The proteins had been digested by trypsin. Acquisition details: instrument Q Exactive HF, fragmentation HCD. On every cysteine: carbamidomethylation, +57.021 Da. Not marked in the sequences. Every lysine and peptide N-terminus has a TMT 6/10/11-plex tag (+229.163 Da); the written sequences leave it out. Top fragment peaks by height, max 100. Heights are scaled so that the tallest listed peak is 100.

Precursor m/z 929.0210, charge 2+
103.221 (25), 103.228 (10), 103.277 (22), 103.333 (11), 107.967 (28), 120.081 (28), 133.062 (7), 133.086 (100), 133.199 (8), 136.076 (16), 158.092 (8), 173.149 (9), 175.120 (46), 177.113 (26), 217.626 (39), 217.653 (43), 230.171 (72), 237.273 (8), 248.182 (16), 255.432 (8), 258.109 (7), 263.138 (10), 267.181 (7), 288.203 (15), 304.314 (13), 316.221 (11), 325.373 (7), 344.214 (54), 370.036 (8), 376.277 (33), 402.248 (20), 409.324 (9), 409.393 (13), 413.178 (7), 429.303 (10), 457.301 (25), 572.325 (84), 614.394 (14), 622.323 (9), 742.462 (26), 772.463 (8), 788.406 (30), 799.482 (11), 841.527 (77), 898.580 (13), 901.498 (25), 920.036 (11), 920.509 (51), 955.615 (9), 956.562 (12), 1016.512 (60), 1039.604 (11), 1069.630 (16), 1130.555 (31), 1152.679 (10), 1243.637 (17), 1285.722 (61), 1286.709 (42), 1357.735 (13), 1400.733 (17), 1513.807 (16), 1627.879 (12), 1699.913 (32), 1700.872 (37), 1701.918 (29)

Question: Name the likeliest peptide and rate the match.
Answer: NLN(deam)SEIDNILVNLR
Match confidence: 0.99

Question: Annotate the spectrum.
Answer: y(1)+ 175.12; y(2)+ 288.20; y(3)+ 402.25; y(5)+ 614.39; y(7)+ 841.53; y(8)+ 956.56; y(9)+ 1069.63; y(11)+ 1285.72; y(12)+ 1400.73; y(13)+ 1513.81; b(1)+ 344.21; b(2)+ 457.30; b(3)+ 572.33; b(5)+ 788.41; b(6)+ 901.50; b(7)+ 1016.51; b(8)+ 1130.56; b(9)+ 1243.64; y(1)-NH3+ 158.09; a(1)+ 316.22; a(2)+ 429.30; precursor-NH3++ 920.51; tag ion 230.17

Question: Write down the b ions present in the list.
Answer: b1, b2, b3, b5, b6, b7, b8 and b9.

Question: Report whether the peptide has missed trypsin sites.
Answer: Zero missed sites.

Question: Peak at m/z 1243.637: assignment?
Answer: That's b(9)+ at m/z 1243.637, in other words the first 9 residues (NLNSEIDNI), charge 1+.

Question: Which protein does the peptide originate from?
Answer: Trifunctional enzyme subunit alpha, mitochondrial (Hadha, Q64428), residues 647 to 660.